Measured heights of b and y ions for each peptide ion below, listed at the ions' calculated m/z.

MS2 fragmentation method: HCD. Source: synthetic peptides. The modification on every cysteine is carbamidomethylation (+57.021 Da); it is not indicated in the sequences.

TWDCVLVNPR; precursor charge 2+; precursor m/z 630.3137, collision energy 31
m/z 175.119 (I 3) y1
m/z 272.172 (I 13) y2
m/z 288.134 (I 27) b2
m/z 386.215 (I 15) y3
m/z 403.161 (I 11) b3
m/z 429.237 (I 1) y7^2
m/z 485.283 (I 18) y4
m/z 563.192 (I 3) b4
m/z 579.790 (I 1) y9^2
m/z 598.367 (I 39) y5
m/z 662.260 (I 1) b5
m/z 697.436 (I 20) y6
m/z 775.344 (I 1) b6
m/z 857.466 (I 36) y7
m/z 972.493 (I 100) y8
m/z 1158.572 (I 1) y9

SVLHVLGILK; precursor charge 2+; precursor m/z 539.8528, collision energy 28
m/z 147.113 (I 52) y1
m/z 187.108 (I 41) b2
m/z 260.197 (I 45) y2
m/z 300.192 (I 9) b3
m/z 390.261 (I 63) y7^2
m/z 430.302 (I 20) y4
m/z 437.251 (I 33) b4
m/z 446.803 (I 100) y8^2
m/z 496.337 (I 7) y9^2
m/z 536.319 (I 30) b5
m/z 543.386 (I 37) y5
m/z 642.455 (I 53) y6
m/z 649.403 (I 17) b6
m/z 706.425 (I 31) b7
m/z 779.514 (I 61) y7
m/z 819.509 (I 66) b8
m/z 892.598 (I 34) y8
m/z 932.593 (I 29) b9

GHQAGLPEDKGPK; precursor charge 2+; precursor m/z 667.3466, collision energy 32
m/z 195.088 (I 100) b2
m/z 244.166 (I 9) y2
m/z 301.187 (I 17) y3
m/z 323.146 (I 50) b3
m/z 394.183 (I 15) b4
m/z 429.282 (I 25) y4
m/z 451.205 (I 9) b5
m/z 544.309 (I 7) y5
m/z 564.289 (I 27) b6
m/z 770.404 (I 58) y7
m/z 883.488 (I 10) y8
m/z 905.411 (I 8) b9
m/z 940.510 (I 39) y9
m/z 1011.547 (I 47) y10
m/z 1139.605 (I 22) y11

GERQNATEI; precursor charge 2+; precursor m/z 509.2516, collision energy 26
m/z 132.102 (I 43) y1
m/z 187.071 (I 4) b2
m/z 261.145 (I 19) y2
m/z 328.659 (I 4) b6^2
m/z 343.172 (I 5) b3
m/z 379.183 (I 20) b7^2
m/z 433.229 (I 3) y4
m/z 443.704 (I 23) b8^2
m/z 471.231 (I 5) b4
m/z 585.274 (I 14) b5
m/z 656.311 (I 60) b6
m/z 757.359 (I 89) b7
m/z 886.401 (I 100) b8

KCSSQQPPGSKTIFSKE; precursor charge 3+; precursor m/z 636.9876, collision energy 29
m/z 148.060 (I 15) y1
m/z 276.155 (I 22) y2
m/z 289.133 (I 10) b2
m/z 296.131 (I 20) b5^2
m/z 360.161 (I 19) b6^2
m/z 363.187 (I 16) y3
m/z 376.165 (I 5) b3
m/z 408.687 (I 5) b7^2
m/z 426.745 (I 1) y7^2
m/z 470.261 (I 2) y8^2
m/z 510.256 (I 13) y4
m/z 547.298 (I 13) y10^2
m/z 591.255 (I 35) b5
m/z 593.288 (I 2) b11^2
m/z 595.824 (I 100) y11^2
m/z 623.340 (I 5) y5
m/z 643.812 (I 6) b12^2
m/z 700.354 (I 6) b13^2
m/z 719.314 (I 75) b6
m/z 724.388 (I 10) y6
m/z 767.399 (I 4) y14^2
m/z 773.888 (I 6) b14^2
m/z 810.915 (I 11) y15^2
m/z 816.367 (I 4) b7
m/z 817.404 (I 11) b15^2
m/z 852.483 (I 3) y7
m/z 881.451 (I 7) b16^2
m/z 890.930 (I 17) y16^2
m/z 939.515 (I 3) y8
m/z 970.441 (I 2) b9
m/z 996.536 (I 8) y9
m/z 1057.473 (I 3) b10
m/z 1093.589 (I 29) y10
m/z 1190.642 (I 27) y11

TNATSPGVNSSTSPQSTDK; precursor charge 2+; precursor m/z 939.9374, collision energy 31
m/z 147.113 (I 5) y1
m/z 216.098 (I 48) b2
m/z 262.140 (I 6) y2
m/z 287.135 (I 41) b3
m/z 363.187 (I 7) y3
m/z 388.183 (I 9) b4
m/z 450.219 (I 16) y4
m/z 475.215 (I 8) b5
m/z 572.267 (I 1) b6
m/z 578.278 (I 2) y5
m/z 625.797 (I 1) y12^2
m/z 629.289 (I 1) b7
m/z 675.331 (I 62) y6
m/z 702.834 (I 68) y14^2
m/z 728.357 (I 4) b8
m/z 746.350 (I 14) y15^2
m/z 762.363 (I 24) y7
m/z 796.874 (I 1) y16^2
m/z 842.400 (I 1) b9
m/z 863.411 (I 12) y8
m/z 929.432 (I 1) b10
m/z 950.443 (I 18) y9
m/z 1016.464 (I 1) b11
m/z 1037.475 (I 25) y10
m/z 1151.517 (I 46) y11
m/z 1204.544 (I 1) b13
m/z 1250.586 (I 8) y12
m/z 1307.607 (I 14) y13
m/z 1404.660 (I 100) y14
m/z 1491.692 (I 21) y15
m/z 1592.740 (I 7) y16
m/z 1663.777 (I 2) y17

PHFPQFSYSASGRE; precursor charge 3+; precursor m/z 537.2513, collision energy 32
m/z 235.119 (I 48) b2
m/z 304.153 (I 12) b5^2
m/z 361.183 (I 11) y3
m/z 377.687 (I 3) b6^2
m/z 382.187 (I 20) b3
m/z 385.177 (I 1) y7^2
m/z 421.203 (I 6) b7^2
m/z 448.215 (I 49) y4
m/z 502.228 (I 1) y9^2
m/z 519.252 (I 50) y5
m/z 546.251 (I 1) b9^2
m/z 606.284 (I 100) y6
m/z 607.299 (I 61) b5
m/z 754.367 (I 14) b6
m/z 769.348 (I 42) y7
m/z 841.399 (I 15) b7
m/z 856.380 (I 25) y8
m/z 1003.448 (I 5) y9
m/z 1004.462 (I 7) b8
m/z 1091.495 (I 1) b9